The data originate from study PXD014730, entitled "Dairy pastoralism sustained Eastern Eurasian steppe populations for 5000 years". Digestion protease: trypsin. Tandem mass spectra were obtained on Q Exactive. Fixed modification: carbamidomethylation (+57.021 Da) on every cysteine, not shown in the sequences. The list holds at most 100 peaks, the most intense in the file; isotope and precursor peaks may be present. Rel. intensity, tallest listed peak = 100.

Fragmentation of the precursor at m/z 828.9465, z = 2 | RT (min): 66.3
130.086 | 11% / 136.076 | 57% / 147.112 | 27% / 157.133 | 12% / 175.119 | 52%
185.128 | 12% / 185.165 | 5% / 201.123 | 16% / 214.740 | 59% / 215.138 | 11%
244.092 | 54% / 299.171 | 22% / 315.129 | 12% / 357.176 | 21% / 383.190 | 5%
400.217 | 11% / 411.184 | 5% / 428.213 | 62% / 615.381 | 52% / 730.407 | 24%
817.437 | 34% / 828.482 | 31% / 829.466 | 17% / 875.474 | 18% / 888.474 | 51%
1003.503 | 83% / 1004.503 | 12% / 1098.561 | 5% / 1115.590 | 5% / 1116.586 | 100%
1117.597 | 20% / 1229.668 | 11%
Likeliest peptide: LANEILDASN(deam)GLGAAVK
Posterior probability: 0.98
PTMs: deamidation on N10
Error: +3.3 ppm
Intensity explained: 69%
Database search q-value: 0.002
Precursor neutral mass: 1655.878 Da
Residues whose order the peaks leave open: L1-A2, G11-V16
Marked peaks: 147.112: y1; 615.381: y7; 730.407: y8; 817.437: y9; 888.474: y10; 1003.503: y11; 1116.586: y12; 1229.668: y13; 185.128: b2; 299.171: b3; 428.213: b4; 130.086: y1-NH3; 400.217: y9-H2O++; 411.184: b4-NH3; 157.133: a2; 244.092: int(NE); 315.129: int(ANE); 357.176: int(NEI); 1004.503: y11 13C; 1117.597: y12 13C